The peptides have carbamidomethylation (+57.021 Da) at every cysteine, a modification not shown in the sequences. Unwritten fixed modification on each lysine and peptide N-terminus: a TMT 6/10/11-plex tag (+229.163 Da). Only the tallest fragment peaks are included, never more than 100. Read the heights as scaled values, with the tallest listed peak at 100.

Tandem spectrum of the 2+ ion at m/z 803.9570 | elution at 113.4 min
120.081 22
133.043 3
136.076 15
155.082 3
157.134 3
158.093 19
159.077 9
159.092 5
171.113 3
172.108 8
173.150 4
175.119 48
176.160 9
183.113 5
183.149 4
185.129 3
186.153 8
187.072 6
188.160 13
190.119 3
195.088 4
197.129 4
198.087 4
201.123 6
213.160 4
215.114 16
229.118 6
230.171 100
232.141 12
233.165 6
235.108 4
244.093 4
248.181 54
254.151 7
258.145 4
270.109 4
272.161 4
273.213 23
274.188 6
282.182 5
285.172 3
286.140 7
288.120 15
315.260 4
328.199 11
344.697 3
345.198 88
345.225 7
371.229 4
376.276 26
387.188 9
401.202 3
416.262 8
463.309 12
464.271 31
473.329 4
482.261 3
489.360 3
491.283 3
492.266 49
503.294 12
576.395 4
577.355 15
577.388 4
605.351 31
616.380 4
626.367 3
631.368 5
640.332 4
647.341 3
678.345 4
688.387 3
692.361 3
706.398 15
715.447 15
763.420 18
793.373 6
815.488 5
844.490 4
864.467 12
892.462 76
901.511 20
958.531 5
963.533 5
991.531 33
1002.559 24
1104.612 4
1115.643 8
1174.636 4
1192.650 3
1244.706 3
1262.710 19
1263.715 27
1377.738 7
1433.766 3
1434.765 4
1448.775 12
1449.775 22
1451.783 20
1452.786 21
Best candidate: DFITGEVISALGR
P(correct): 99%
Lower-ranked matches: none
Theoretical neutral mass: 1605.8929 Da; Error: +4.1 ppm; Explained intensity: 69%; Protein: Actin-binding LIM protein 3 (Ablim3, Q69ZX8); Position in protein: 87-99; Organism: Mus musculus; Observed mass: 1605.899 Da
What each peak is: 230.17 whole tag, 345.20 b1, 892.46 b6, 492.27 b2, 175.12 y1, 991.53 b7, 464.27 a2, 605.35 b3, 1263.72 y12 iso1, 1002.56 y10, 120.08 immonium F, 901.51 y9, 1262.71 y12, 158.09 y1-NH3, 763.42 b5, 215.11 y2-NH3, 715.45 y7, 288.12 internal TGE, 706.40 b4, 577.36 a3, 864.47 a6, 232.14 y2, 503.29 y5, 328.20 y3-NH3, 387.19 internal TGEV, 159.08 internal TG, 1115.64 y11, 416.26 y4, 345.23 y3, 254.15 internal ITG-H2O, 286.14 internal GEV, 229.12 internal EV, 201.12 internal IS, 187.07 internal GE, 183.11 internal IS-H2O, 963.53 a7, 844.49 y8, 371.23 internal VISA, 616.38 y6, 270.11 internal TGE-H2O, 1104.61 b8, 213.16 internal VI, 272.16 internal ITG, 688.39 b4-H2O, 401.20 internal ITGE, 1244.71 y12-H2O, 157.13 internal AL-CO, 171.11 internal LG, 185.13 internal AL

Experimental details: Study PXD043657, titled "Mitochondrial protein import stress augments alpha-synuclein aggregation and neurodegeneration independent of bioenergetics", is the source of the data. Sample: Mus musculus. Recorded for this sample: material: spinal cord, Triton X-100 insoluble fraction; extract: 0.5% Triton X-100 insoluble fraction. Proteolytic enzyme: trypsin. Instrument for these spectra: Orbitrap Fusion Lumos.